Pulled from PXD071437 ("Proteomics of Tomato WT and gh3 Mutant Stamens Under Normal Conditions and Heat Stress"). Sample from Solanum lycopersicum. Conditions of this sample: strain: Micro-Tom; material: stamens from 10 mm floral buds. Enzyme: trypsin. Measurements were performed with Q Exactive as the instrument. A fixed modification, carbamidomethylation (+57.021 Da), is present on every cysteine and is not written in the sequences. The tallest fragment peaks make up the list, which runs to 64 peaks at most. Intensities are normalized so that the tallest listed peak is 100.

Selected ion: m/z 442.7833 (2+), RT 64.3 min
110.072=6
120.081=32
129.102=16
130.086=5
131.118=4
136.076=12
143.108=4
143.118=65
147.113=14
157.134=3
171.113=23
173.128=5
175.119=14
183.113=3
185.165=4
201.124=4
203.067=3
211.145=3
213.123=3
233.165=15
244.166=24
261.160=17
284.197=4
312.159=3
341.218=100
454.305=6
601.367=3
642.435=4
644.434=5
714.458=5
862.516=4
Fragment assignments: 147.113 [y1 +K], 244.166 [y2 +P], 341.218 [y3 +P], 454.305 [y4 +I], 601.367 [y5 +F], 714.458 [y6 +L], 171.113 [b2 +AV], 284.197 [b3 +L], 129.102 [y1-H2O], 130.086 [y1-NH3], 143.118 [a2], 211.145 [internal-IP], 233.165 [internal-LF-CO], 261.160 [internal-LF], 120.081 [F immonium]
Best match: AVLFIPPK - 0.99
Chemical formula: C45H73N9O9 | Precursor error: -1.2 ppm | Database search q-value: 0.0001 | Species: Solanum lycopersicum | Observed mass: 883.552 Da